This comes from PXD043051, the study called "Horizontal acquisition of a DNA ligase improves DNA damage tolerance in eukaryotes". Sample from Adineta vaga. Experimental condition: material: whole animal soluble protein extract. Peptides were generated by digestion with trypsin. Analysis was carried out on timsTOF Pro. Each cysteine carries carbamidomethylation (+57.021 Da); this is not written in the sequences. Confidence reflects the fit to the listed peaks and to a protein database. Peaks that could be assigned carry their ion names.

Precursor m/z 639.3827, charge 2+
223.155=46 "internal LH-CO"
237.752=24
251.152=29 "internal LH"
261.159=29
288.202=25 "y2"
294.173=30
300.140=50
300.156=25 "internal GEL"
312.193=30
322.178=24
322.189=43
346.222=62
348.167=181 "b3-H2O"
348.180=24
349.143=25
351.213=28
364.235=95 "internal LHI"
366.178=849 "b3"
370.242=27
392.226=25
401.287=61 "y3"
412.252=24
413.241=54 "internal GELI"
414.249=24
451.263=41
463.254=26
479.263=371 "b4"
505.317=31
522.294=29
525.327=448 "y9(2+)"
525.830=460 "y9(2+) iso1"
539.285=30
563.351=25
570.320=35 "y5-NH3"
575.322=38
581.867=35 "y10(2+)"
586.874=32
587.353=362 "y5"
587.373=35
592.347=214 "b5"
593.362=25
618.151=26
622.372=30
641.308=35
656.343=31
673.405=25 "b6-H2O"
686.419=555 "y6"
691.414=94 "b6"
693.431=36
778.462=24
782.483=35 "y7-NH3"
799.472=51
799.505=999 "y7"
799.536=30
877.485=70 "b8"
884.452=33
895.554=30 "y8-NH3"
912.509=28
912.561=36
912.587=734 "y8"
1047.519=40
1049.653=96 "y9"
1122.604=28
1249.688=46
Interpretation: DLHILVGELIR [99%]
Precursor error: +0.4 ppm; Explained intensity: 83%; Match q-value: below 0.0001; Measured neutral mass: 1276.751 Da; Stretches of unproven order: G7-E8, I10-R11